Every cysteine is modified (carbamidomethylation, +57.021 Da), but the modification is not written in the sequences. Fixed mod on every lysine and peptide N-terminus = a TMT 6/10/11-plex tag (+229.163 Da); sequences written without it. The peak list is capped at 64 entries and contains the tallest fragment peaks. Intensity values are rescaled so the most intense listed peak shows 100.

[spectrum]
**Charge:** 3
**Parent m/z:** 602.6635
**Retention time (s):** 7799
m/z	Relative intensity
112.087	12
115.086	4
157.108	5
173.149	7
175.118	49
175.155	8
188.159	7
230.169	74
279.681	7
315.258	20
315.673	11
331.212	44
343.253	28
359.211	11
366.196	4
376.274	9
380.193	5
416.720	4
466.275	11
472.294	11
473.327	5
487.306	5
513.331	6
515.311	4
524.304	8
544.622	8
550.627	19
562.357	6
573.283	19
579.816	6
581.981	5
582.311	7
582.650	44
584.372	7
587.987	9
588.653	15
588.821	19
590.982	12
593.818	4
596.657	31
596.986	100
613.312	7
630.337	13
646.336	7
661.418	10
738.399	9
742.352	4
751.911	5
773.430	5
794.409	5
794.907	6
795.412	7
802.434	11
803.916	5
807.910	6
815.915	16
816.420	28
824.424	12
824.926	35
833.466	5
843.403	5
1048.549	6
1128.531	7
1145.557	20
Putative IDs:
1. ERDETIGDKER, 99%
Modified residues: only the fixed ones; Calculated mass: 1804.9685 Da; Explained intensity: 54%; Bond coverage: 8 of 10; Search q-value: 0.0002; Order taken from the database: T5-I6, G7-D8
Assigned peaks: 596.986 = p-NH3+++ | 230.169 = tag ion | 175.118 = y(1) | 331.212 = y(3)++ | 596.657 = p-H2O+++ | 1145.557 = b(8) | 573.283 = b(8)++ | 588.821 = y(8)++ | 630.337 = b(3) | 112.087 = immonium R-NH3 | 315.673 = b(3)++ | 359.211 = b(1) | 661.418 = y(3) | 524.304 = y(7)++ | 646.336 = y(9)++ | 1128.531 = b(8)-NH3 | 613.312 = b(3)-NH3 | 579.816 = y(8)-H2O++ | 751.911 = b(9)++ | 833.466 = y(5) | 843.403 = b(5)-NH3 | 487.306 = internal KE | 380.193 = b(4)++ | 157.108 = y(1)-H2O | 515.311 = b(2) | 742.352 = b(4)-NH3

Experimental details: Sample species: Chlamydomonas reinhardtii. Sample details: method: TMT 6-plex, Q Exactive Plus. Digestion of the proteins employed trypsin. Fragmented using HCD.